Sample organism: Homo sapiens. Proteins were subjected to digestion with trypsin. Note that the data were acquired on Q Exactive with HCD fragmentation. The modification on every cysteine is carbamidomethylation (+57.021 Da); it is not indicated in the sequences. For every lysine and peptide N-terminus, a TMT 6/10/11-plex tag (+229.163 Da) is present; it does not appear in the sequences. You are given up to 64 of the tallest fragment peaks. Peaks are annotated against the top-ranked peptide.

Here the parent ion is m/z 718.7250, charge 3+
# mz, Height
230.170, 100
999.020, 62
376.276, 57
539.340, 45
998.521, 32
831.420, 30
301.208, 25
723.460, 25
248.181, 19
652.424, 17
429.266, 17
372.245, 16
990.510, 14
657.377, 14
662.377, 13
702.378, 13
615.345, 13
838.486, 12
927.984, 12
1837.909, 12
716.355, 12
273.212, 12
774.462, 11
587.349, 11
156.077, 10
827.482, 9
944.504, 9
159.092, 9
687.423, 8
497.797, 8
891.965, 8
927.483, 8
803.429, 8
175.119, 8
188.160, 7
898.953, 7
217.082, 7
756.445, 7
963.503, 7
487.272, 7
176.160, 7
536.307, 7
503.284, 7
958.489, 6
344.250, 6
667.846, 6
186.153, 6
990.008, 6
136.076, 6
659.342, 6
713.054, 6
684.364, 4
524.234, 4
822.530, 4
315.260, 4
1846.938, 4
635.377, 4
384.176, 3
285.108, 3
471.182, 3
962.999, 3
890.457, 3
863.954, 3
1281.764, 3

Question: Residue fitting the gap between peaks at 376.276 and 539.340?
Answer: The two peaks differ by 163.064; this matches tyrosine (Y), residue mass 163.063.

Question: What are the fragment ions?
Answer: y1 (376.28); y2 (539.34); y3 (652.42); y4 (723.46); y5 (838.49); y6++ (497.80); y9++ (662.38); y13++ (891.97); y14++ (927.48); b1 (301.21); b2 (372.25); b3 (429.27); b4 (615.35); b5 (702.38); b6 (831.42); b7 (944.50); b11++ (716.36); b5-H2O (684.36); a1 (273.21); a2 (344.25); a4 (587.35); a6 (803.43); prec-NH3+++ (713.05); int SE (217.08); Imm-Y (136.08); Imm-W (159.09); tag ion (230.17); y14++ 13C (927.98)

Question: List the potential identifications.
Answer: AAGWSELSERDAIYK [99%]

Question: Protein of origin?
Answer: Pterin-4-alpha-carbinolamine dehydratase 2 (PCBD2, Q9H0N5), residues 49 to 63.